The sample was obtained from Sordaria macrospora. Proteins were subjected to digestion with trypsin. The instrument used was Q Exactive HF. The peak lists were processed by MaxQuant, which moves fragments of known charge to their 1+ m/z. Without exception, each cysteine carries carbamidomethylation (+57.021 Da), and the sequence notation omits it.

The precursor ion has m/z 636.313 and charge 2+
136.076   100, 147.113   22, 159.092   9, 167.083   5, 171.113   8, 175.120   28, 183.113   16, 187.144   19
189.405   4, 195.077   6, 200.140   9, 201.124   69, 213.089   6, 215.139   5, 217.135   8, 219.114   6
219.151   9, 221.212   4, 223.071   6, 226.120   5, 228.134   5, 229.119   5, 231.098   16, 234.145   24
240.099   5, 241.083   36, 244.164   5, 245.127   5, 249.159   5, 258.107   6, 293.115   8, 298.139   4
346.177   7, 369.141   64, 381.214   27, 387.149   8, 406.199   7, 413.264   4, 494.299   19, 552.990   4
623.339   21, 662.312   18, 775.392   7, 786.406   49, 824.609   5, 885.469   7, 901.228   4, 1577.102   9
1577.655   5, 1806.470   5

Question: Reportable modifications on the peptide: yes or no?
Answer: Nope.

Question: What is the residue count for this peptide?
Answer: Peptide length = 10 residues.

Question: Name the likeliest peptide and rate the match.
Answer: EEQVYELFSK, probability 0.99

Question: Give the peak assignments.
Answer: [(147.113, "y1"), (234.145, "y2"), (381.214, "y3"), (494.299, "y4"), (623.339, "y5"), (786.406, "y6"), (885.469, "y7"), (387.149, "b3"), (241.083, "b2-18"), (369.141, "b3-18"), (231.098, "a2"), (200.140, "internal QV-28"), (228.134, "internal QV"), (240.099, "internal EQ-18"), (258.107, "internal EQ"), (293.115, "internal YE"), (406.199, "internal YEL"), (136.076, "immonium Y")]

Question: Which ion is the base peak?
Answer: The peak at m/z 136.076 comes from immonium Y, that is, the immonium ion of tyrosine.

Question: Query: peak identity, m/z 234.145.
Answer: Ion y2 is the peak at m/z 234.145: the last 2 residues (SK), charge 1+.

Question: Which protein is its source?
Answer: Nuclear cap-binding protein subunit 2 (SMACR_05283, A0A8S8ZN74), residues 70 to 79.

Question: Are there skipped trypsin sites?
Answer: Missed cleavages: none.